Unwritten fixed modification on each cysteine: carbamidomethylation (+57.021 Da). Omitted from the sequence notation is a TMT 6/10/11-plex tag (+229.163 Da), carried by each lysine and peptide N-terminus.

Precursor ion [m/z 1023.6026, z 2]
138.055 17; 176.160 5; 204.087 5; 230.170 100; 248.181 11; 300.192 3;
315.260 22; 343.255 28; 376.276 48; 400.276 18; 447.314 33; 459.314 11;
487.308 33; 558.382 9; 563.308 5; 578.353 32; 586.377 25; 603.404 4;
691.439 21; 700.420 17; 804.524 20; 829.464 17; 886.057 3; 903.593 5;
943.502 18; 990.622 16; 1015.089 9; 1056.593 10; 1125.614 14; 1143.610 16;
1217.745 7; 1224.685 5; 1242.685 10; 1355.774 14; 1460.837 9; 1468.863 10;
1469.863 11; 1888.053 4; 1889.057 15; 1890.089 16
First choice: LGSVNENLSVLLMAK, probability 99%
Modified residues: only the fixed ones; Monoisotopic mass: 2045.1960 Da; Bond coverage: 14 of 14; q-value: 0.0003; Protein's organism: Homo sapiens; Order not shown by the fragments: none
Annotated peaks:
138.055 17 n/a; 176.160 5 n/a; 204.087 5 n/a; 230.170 100 tag ion; 248.181 11 n/a; 300.192 3 int LSV;
315.260 22 a1; 343.255 28 b1; 376.276 48 y1; 400.276 18 b2; 447.314 33 y2; 459.314 11 a3;
487.308 33 b3; 558.382 9 a4; 563.308 5 n/a; 578.353 32 y3; 586.377 25 b4; 603.404 4 n/a;
691.439 21 y4; 700.420 17 b5; 804.524 20 y5; 829.464 17 b6; 886.057 3 n/a; 903.593 5 y6;
943.502 18 b7; 990.622 16 y7; 1015.089 9 parent-NH3²⁺; 1056.593 10 b8; 1125.614 14 b9-H2O; 1143.610 16 n/a;
1217.745 7 y9; 1224.685 5 b10-H2O; 1242.685 10 b10; 1355.774 14 b11; 1460.837 9 y11; 1468.863 10 b12;
1469.863 11 b12+i; 1888.053 4 n/a; 1889.057 15 n/a; 1890.089 16 n/a

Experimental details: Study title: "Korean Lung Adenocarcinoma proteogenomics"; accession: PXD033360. The analysed material came from Homo sapiens. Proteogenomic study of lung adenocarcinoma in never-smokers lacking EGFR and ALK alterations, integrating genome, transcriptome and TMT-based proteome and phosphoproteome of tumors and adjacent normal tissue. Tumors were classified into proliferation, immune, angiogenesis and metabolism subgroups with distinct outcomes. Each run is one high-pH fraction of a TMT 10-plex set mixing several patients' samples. Conditions of this sample: material: lung tissue; clinical group: never-smoker lung adenocarcinoma without EGFR or ALK alteration; extract: tryptic peptides, high-pH reversed-phase fraction, global proteome; fraction: 23. Proteolysis was carried out with trypsin. MS instrument: Q Exactive | fragmentation: HCD.